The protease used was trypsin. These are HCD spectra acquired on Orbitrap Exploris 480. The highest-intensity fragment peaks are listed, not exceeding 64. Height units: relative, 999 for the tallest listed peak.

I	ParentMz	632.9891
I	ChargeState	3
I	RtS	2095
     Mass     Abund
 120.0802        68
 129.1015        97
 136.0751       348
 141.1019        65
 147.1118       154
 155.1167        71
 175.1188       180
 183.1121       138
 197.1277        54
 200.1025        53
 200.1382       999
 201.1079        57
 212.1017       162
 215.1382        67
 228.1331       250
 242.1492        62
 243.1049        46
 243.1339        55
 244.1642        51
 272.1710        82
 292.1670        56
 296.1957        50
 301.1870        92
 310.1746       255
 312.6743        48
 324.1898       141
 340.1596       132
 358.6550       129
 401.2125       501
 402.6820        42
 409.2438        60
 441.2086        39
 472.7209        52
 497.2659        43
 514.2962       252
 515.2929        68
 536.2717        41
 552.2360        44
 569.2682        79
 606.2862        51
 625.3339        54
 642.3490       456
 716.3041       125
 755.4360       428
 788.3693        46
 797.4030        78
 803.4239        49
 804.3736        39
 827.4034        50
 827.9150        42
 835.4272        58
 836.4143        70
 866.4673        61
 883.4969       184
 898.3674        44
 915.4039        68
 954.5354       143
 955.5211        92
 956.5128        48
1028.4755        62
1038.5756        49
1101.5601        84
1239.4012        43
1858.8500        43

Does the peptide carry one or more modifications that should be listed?
Yes, it bears oxidation on M8.

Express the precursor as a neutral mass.
The expression (m/z − 1.00728) × 3 evaluates to 1895.945 Da.

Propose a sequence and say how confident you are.
NLPNQTQM(ox)AQIQLPER [99%]

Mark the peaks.
175.12 y1, 200.10 internal-AQ, 200.14 a2, 201.11 y3++, 212.10 internal-PN, 228.13 b2, 242.15 internal-QI, 312.67 y5-H2O++, 340.16 internal-PNQ, 401.21 y3, 441.21 internal-PNQT, 497.27 y4-NH3, 514.30 y4, 569.27 internal-PNQTQ, 625.33 y5-NH3, 642.35 y5, 716.30 internal-PNQTQM(ox), 755.44 y6, 835.43 y14++, 866.47 y7-NH3, 883.50 y7, 954.54 y8, 1101.56 y9

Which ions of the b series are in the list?
b2.

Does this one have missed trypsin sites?
No.